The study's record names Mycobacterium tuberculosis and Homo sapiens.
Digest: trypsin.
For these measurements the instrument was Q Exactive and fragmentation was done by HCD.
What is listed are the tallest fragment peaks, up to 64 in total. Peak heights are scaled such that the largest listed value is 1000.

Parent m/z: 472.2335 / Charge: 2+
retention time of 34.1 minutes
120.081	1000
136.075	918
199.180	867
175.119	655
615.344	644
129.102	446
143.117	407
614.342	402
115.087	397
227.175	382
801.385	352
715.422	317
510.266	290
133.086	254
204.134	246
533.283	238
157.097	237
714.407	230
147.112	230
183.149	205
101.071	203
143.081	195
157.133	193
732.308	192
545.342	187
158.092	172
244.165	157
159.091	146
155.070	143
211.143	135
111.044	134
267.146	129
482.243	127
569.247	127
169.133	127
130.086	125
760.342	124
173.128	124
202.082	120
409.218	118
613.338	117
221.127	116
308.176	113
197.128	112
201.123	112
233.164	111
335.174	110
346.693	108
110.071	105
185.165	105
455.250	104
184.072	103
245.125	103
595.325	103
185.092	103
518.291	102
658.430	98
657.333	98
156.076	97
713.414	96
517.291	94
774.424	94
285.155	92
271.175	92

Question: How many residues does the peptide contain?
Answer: Residue count: 9.

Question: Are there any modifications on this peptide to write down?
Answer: No reportable modification.

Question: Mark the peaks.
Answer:
175.119 → y1
409.218 → y3
510.266 → y4
657.333 → y5
801.385 → y7
143.081 → b2
158.092 → y1-NH3
245.125 → y2-NH3
115.087 → a2
120.081 → imm. F

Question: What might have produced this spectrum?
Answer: AASGFTFSR - 99%

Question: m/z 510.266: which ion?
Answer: m/z 510.266, ion y4, the last 4 residues (TFSR), charge 1+.

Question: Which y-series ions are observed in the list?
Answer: y1, y3, y4, y5 and y7.

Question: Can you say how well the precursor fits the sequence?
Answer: The deviation from the calculated m/z of 472.2352 is -3.7 ppm.